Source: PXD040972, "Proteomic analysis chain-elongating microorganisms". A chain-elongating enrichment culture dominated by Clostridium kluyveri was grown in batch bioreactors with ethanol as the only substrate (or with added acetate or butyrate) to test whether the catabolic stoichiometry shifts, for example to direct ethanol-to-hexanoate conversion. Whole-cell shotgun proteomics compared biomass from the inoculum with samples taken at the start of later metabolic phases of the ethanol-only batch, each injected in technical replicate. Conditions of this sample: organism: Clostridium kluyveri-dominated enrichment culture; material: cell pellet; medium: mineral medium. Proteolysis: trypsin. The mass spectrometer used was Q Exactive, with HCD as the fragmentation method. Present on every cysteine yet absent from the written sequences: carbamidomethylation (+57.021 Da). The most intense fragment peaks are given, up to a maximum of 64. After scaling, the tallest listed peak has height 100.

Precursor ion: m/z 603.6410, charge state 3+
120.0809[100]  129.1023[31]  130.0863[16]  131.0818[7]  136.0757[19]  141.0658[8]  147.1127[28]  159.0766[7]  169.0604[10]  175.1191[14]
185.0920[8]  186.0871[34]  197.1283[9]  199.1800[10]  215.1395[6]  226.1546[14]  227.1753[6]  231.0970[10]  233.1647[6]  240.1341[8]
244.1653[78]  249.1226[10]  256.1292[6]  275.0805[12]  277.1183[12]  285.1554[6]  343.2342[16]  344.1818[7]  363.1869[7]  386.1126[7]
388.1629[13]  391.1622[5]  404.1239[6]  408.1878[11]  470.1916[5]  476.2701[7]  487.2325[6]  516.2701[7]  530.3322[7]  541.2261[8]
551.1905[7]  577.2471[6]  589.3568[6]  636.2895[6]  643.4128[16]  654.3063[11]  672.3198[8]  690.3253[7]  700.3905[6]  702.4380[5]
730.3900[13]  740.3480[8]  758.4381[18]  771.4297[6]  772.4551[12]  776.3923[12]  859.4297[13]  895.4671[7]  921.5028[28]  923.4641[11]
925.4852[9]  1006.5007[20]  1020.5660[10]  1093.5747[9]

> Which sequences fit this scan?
{"ASSTTELIFENCIVPK": "very high"}

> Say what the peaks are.
- 120.0809: imm(F)
- 244.1653: y2
- 129.1023: y1-H2O
- 147.1127: y1
- 1006.5007: y8
- 343.2342: y3
- 130.0863: y1-NH3
- 226.1546: y2-H2O
- 730.3900: y6
- 388.1629: NCI internal
- 859.4297: y7
- 141.0658: b2-H2O
- 672.3198: b7-H2O
- 159.0766: b2
- 131.0818: a2
- 551.1905: FENC internal
- 690.3253: b7
- 344.1818: TEL internal
- 386.1126: ENC-H2O internal
- 404.1239: ENC internal
- 487.2325: NCIV internal
- 577.2471: b6
- 391.1622: FEN internal